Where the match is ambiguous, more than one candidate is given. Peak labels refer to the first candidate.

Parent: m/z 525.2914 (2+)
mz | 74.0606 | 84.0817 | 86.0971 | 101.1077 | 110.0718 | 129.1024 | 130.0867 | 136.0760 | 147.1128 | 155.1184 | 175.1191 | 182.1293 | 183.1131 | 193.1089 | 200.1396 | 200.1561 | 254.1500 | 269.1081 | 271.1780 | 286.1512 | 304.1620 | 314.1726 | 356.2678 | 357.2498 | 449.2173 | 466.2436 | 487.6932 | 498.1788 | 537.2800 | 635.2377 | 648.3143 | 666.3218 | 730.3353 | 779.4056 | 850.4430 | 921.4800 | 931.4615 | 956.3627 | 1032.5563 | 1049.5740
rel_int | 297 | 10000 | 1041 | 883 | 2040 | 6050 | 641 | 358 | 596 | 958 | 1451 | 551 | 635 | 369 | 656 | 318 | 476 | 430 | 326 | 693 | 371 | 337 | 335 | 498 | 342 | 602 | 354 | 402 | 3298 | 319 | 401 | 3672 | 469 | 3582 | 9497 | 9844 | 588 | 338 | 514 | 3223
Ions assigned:
mz,ion
175.1191,y1 +R
466.2436,y3 +YQ
537.2800,y4 +A
666.3218,y5 +E
779.4056,y6 +L
850.4430,y7 +A
921.4800,y8 +A
200.1396,b2 +KA
271.1780,b3 +A
286.1512,y2-NH3
449.2173,y3-NH3
648.3143,y5-H2O
182.1293,b2-H2O
183.1131,b2-NH3
254.1500,b3-NH3
101.1077,a1
1049.5740,prec
314.1726,internal ALE
84.0817,imm. K-NH3
86.0971,imm. L/I
136.0760,imm. Y
Putative IDs:
1. KAALEAYQR: 99%
Theoretical neutral mass: 1048.5665 Da
Intensity explained: 77%
Backbone bonds with an ion: 7 of 8
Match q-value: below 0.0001
Precursor neutral mass: 1048.568 Da
Residues whose order the peaks leave open: Y7-Q8

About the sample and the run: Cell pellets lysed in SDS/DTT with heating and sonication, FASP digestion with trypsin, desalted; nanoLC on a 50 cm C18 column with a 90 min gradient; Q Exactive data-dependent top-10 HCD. Conditions of this sample: organism: Treponema phagedenis; material: cell pellet. Proteins were cut into peptides with trypsin. Spectrometer: Q Exactive.